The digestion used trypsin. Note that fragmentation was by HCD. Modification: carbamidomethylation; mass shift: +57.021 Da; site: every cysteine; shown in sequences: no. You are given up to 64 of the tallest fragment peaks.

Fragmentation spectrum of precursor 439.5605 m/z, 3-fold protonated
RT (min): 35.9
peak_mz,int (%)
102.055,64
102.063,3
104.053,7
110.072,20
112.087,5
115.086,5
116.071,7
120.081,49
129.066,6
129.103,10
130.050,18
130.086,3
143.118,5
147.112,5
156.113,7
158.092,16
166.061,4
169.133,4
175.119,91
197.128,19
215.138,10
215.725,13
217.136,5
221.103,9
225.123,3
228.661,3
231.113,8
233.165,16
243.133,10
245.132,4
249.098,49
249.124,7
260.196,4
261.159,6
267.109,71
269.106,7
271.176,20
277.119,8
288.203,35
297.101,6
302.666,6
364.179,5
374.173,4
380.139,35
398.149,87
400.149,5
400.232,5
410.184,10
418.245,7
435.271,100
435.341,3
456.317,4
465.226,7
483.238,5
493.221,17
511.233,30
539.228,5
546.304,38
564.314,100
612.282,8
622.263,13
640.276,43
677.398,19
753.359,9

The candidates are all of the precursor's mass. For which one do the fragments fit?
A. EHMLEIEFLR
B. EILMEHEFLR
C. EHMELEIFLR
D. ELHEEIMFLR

A

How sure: firm
Labelled peaks: y4 at 564.314, y3 at 435.271, y1 at 175.119, b3 at 398.149, b2 at 267.109, a1 at 102.055, b2-H2O at 249.098, imm(F) at 120.081, b5 at 640.276, y4-H2O at 546.304, y2 at 288.203, b3-H2O at 380.139, b4 at 511.233, y2-NH3 at 271.176, imm(H) at 110.072, y5 at 677.398, b4-H2O at 493.221, FL-CO internal at 233.165, y1-NH3 at 158.092, b5-H2O at 622.263, LE-CO internal at 215.138, LE internal at 243.133, b6 at 753.359, EF internal at 277.119, a5 at 612.282, y3-NH3 at 418.245, EF-CO internal at 249.124, imm(M) at 104.053, HM internal at 269.106, FL internal at 261.159, ML-CO internal at 217.136, a4 at 483.238, imm(R-NH3) at 112.087, MLE internal at 374.173, ML internal at 245.132, LE-H2O internal at 225.123